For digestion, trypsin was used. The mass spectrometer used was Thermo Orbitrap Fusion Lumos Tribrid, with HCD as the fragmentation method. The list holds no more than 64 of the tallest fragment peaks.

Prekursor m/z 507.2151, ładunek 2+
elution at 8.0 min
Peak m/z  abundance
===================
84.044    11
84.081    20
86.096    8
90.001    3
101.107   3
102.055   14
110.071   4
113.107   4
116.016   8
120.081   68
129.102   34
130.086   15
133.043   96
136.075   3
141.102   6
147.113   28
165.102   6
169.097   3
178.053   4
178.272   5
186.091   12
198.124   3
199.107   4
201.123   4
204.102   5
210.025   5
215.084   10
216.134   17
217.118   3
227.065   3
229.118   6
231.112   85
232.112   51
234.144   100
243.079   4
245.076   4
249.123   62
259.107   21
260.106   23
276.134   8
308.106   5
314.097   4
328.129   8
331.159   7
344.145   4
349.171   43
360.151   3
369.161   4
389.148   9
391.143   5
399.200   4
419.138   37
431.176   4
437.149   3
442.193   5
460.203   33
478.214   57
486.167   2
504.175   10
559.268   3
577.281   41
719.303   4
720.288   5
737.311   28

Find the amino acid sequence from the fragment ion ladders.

With m/z 507.2151 and charge 2+, the precursor has a neutral mass of 1012.416 Da.

The y ions, taken from the C-terminus, build up from water plus a proton (19.018):
y1 147.113: +128.095 = K
y2 234.144: +87.031 = S
y3 349.171: +115.027 = D
y4 478.214: +129.043 = E
y5 577.281: +99.067 = V
y6 737.311: +160.030 = C(+57.02)
Intact peptide (MH+) less the final y ion: 276.11 = a gap that could be E + F

That gives <276.11>C(+57.02)VEDSK; these steps do not settle the rest.

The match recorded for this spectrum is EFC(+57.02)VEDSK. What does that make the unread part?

276.11 Da is EF, whose residues add up to 276.111.
Peptide mass: 1012.417 Da (calculated).

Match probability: 0.99
Assigned peaks:
* 84.044 = immonium E-18
* 84.081 = immonium K-17
* 101.107 = immonium K
* 102.055 = a1
* 120.081 = immonium F
* 129.102 = y1-18
* 130.086 = y1-17
* 133.043 = immonium C(cam)
* 147.113 = y1
* 201.123 = int. VE-28
* 216.134 = y2-18
* 217.118 = y2-17
* 227.065 = int. ED-18
* 229.118 = int. VE
* 232.112 = int. C(+57.02)V-28
* 234.144 = y2
* 245.076 = int. ED
* 249.123 = a2
* 259.107 = b2-18
* 260.106 = int. C(+57.02)V
* 308.106 = int. FC(+57.02)
* 331.159 = y3-18
* 344.145 = int. VED
* 349.171 = y3
* 360.151 = y6-18^2+
* 369.161 = y6^2+
* 389.148 = int. C(+57.02)VE
* 419.138 = b3-18
* 431.176 = int. VEDS
* 437.149 = b3
* 460.203 = y4-18
* 478.214 = y4
* 504.175 = int. C(+57.02)VED
* 559.268 = y5-18
* 577.281 = y5
* 719.303 = y6-18
* 720.288 = y6-17
* 737.311 = y6